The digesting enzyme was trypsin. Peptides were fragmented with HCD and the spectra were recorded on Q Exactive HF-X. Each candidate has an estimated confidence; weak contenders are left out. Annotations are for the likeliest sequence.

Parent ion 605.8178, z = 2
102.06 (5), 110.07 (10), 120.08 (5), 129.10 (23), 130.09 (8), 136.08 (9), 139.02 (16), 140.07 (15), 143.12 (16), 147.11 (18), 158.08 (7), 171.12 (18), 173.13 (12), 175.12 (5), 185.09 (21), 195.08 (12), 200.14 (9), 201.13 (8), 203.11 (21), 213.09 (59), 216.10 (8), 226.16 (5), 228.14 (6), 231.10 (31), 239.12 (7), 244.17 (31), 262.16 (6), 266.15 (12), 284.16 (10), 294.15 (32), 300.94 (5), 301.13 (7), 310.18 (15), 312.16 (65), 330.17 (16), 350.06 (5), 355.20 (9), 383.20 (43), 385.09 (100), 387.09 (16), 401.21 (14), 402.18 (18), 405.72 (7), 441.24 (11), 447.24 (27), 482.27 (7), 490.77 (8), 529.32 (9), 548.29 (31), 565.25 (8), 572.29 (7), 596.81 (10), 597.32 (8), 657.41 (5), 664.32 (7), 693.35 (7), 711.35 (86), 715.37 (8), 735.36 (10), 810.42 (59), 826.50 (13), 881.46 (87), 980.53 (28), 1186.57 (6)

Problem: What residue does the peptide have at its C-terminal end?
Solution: It is lysine (K).

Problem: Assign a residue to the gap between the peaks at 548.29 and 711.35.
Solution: The residue matching the gap of 163.06 is tyrosine (Y), residue mass 163.06.

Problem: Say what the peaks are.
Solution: 102.06: a1 | 110.07: H immonium | 129.10: y1-H2O | 130.09: y1-NH3 | 136.08: Y immonium | 143.12: internal VA-CO | 147.11: y1 | 171.12: internal VA | 173.13: internal TV-CO | 201.13: internal TV | 203.11: a2 | 213.09: b2-H2O | 231.10: b2 | 239.12: internal TH | 301.13: internal HY | 310.18: y2 | 312.16: b3-H2O | 330.17: b3 | 383.20: b4-H2O | 401.21: b4 | 402.18: internal YTH | 405.72: y6^2+ | 441.24: y7^2+ | 447.24: y3 | 482.27: b5-H2O | 490.77: y8^2+ | 548.29: y4 | 565.25: internal YTHY | 596.81: parent-H2O^2+ | 693.35: y5-H2O | 711.35: y5 | 810.42: y6 | 881.46: y7 | 980.53: y8

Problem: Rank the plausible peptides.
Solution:
#1 ETVAVYTHYK (prob. 99%)

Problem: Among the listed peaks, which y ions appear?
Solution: y1, y2, y3, y4, y5, y6, y7 and y8.

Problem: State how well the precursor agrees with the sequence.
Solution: Taking 605.8088 as the calculated m/z, the error equals +14.9 ppm.

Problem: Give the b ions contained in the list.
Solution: b2, b3 and b4.